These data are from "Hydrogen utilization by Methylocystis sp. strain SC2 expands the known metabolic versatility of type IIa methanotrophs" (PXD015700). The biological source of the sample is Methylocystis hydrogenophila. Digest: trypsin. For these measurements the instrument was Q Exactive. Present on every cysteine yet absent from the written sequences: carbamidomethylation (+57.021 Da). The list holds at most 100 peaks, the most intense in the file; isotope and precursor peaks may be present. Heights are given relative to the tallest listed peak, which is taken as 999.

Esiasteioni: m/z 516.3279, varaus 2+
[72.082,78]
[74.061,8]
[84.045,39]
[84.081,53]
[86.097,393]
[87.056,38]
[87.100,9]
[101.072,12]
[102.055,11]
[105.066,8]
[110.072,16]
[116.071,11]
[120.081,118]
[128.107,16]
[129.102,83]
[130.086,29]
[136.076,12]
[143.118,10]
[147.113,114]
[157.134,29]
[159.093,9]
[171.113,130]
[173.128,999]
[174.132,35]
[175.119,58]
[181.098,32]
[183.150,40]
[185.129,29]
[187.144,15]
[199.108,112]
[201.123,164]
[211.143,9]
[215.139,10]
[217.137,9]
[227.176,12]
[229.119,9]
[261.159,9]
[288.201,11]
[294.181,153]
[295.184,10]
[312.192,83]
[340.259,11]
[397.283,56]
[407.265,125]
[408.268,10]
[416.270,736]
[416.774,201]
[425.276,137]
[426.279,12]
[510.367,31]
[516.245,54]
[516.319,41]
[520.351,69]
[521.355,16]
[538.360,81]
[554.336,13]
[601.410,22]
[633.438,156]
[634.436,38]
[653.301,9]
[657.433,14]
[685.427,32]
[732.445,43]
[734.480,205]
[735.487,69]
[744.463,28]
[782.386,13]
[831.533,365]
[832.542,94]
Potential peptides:
  SIPTLIIFK	0.50
  SIPTLILFK	0.50
Leucine and isoleucine cannot be told apart here.
Measured neutral mass: 1030.641 Da
Fragment matches, assuming the first:
74.061,immonium T
84.081,immonium K-NH3
86.097,immonium L/I
87.100,immonium L/I M+1
120.081,immonium F
129.102,y1-H2O
130.086,y1-NH3
147.113,y1
171.113,PT-CO internal
173.128,a2
174.132,a2 M+1
181.098,PT-H2O internal
183.150,IP-CO internal
187.144,TL-CO internal
199.108,PT internal
201.123,b2
211.143,IP internal
215.139,TL internal
227.176,LI internal
261.159,IF internal
294.181,y2
295.184,y2 M+1
312.192,IPT internal
340.259,LII internal
407.265,y3
408.268,y3 M+1
416.270,y7^2+
416.774,y7^2+ M+1
425.276,IPTL internal
426.279,IPTL internal M+1
520.351,y4
521.355,y4 M+1
538.360,PTLII internal
633.438,y5
634.436,y5 M+1
685.427,PTLIIF internal
734.480,y6
735.487,y6 M+1
831.533,y7
832.542,y7 M+1